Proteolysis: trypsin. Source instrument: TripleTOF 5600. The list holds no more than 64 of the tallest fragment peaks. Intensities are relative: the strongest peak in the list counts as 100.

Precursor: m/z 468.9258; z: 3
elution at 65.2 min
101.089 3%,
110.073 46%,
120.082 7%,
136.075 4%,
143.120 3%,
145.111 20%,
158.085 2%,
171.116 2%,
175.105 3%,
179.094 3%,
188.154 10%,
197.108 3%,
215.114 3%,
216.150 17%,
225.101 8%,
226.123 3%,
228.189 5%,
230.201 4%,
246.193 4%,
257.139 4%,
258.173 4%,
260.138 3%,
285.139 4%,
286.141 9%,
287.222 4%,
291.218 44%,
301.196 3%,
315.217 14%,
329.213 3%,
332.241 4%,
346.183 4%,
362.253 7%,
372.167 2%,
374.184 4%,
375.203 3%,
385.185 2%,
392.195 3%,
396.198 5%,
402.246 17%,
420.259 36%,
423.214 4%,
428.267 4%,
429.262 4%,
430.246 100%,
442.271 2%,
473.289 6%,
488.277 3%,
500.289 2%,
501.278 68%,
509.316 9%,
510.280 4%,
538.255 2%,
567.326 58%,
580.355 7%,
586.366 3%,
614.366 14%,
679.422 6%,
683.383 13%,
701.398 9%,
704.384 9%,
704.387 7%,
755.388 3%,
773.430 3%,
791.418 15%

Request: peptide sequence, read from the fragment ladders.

Charge 3+ and m/z 468.9258 put the neutral mass of the precursor at 1403.756 Da.

y series | from C-terminus | start H2O + H+ (19.018):
y1 291.218: +272.200 = K(+144.10)
y2 420.259: +129.041 = E
y3 567.326: +147.067 = F
y4 704.384: +137.058 = H
y5 791.418: +87.034 = S
Interval from the last y ion to the full peptide (MH+): 613.34 = an open gap

Start at 1.007 (a proton) and follow the b series from the N-terminus:
b1 216.150: +215.143 = A with the terminal +144.10
b2 315.217: +99.067 = V
b3 430.246: +115.029 = D
b4 501.278: +71.032 = A
b5 614.366: +113.088 = L/I
b6 701.398: +87.032 = S

The peptide that matches is [iTRAQ4plex]-AVDAISHFEK[iTRAQ4plex], with a calculated mass of 1403.765 Da. The steps do not tell L from I, so the letters chosen there are not shown by the ladders.

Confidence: 0.99
Fragment assignments:
ion	m/z
Imm-H	110.073
Imm-F	120.082
tag ion	145.111
a1	188.154
b1	216.150
int. SH	225.101
int. VDA	286.141
a2	287.222
y1	291.218
b2	315.217
int. SHF	372.167
a3	402.246
y2	420.259
b3	430.246
a4	473.289
y7++	488.277
b4	501.278
y3	567.326
b5	614.366
b6-H2O	683.383
b6	701.398
y4	704.384
y5	791.418